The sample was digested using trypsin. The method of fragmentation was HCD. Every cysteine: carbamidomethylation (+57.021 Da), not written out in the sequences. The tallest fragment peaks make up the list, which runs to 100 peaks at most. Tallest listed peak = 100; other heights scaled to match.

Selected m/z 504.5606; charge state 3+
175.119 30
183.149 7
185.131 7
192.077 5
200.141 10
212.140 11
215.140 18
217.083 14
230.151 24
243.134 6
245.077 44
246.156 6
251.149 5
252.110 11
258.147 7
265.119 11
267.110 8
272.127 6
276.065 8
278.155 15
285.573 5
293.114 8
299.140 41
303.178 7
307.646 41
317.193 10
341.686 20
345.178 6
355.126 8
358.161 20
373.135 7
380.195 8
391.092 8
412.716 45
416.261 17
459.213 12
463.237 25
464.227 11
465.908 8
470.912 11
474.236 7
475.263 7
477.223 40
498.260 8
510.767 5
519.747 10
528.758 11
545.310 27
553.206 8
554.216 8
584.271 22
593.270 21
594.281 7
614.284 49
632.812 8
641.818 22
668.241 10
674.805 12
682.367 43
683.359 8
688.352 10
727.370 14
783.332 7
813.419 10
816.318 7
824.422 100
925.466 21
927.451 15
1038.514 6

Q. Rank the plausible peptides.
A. YYEENMHEIQR 0.99

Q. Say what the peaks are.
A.
682.367: y5
299.140: a2
175.119: y1
545.310: y4
584.271: y9-H2O(2+)
593.270: y9(2+)
341.686: y5(2+)
416.261: y3
927.451: y7
674.805: y10(2+)
528.758: y8(2+)
464.227: y7(2+)
813.419: y6
519.747: y8-H2O(2+)
380.195: int HEI
355.126: int EEN-H2O
303.178: y2
373.135: int EEN
Apparently also in the isolation window: TKDELTPLHCAAR/3 at m/z 504.59, with b2 230.151, y2 246.156, y3 317.193, b3 345.178, y4 477.223, y5 614.284, b6 688.352, y6 727.370, y7 824.422, y8 925.466